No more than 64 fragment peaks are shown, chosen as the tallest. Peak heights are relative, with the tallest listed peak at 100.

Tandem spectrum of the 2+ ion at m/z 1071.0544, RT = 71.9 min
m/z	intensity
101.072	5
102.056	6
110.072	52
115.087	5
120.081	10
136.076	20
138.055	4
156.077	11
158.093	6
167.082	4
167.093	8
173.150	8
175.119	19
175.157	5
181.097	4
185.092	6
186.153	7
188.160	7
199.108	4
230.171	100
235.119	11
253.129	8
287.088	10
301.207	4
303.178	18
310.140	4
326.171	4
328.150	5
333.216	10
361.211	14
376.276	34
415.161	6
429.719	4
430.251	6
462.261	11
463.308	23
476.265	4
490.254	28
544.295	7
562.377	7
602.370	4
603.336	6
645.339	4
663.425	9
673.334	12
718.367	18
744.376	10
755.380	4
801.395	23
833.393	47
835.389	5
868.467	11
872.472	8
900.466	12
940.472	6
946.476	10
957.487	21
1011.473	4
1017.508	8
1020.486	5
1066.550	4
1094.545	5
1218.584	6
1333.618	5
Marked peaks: immonium E at 102.056, tag ion at 230.171, a1 at 333.216, b1 at 361.211, y1 at 376.276, a2 at 462.261, y2 at 463.308, b2 at 490.254, y3 at 562.377, b3 at 603.336, y4 at 663.425, b4 at 718.367, b5 at 833.393, b6 at 946.476, b7 at 1017.508, b9 at 1218.584
Peptide: (tmt)-MEIDDLASNMETVSK(tmt) [confident, 99%]
Modifications: a TMT 6/10/11-plex tag on the N-terminus and a TMT 6/10/11-plex tag on K15; Theoretical neutral mass: 2140.0798 Da; Error: +6.8 ppm; Intensity explained: 44%; Taxon: Mus musculus

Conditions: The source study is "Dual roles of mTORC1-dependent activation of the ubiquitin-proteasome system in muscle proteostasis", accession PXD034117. The sample was sourced from Mus musculus. Sample details: material: skeletal muscle. The peptides come from proteins digested with trypsin. Which instrument? Q Exactive HF.